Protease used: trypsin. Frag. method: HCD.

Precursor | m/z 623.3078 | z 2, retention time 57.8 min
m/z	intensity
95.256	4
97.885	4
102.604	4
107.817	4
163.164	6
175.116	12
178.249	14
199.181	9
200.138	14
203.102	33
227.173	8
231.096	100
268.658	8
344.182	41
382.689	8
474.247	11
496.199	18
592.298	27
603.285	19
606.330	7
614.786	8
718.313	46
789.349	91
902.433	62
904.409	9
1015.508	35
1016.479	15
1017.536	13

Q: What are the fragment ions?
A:
175.12 y1
203.10 a2
231.10 b2
344.18 b3
474.25 y4
603.29 y5
614.79 parent-NH3 2+
718.31 y6
789.35 y7
902.43 y8
1015.51 y9

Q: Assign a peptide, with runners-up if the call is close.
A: TEILAN[Deamidated]EQGNR
P(correct): 99%

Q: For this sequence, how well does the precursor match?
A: The m/z calculates to 623.3071, so the error is +1.1 ppm.

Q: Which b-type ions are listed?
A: b2 and b3.

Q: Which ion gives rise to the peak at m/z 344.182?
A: At m/z 344.182: b3, corresponding to the first 3 residues (TEI), charge 1+.

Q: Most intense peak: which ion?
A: m/z: 231.096 | Ion: b2 | Description: the first 2 residues (TE), charge 1+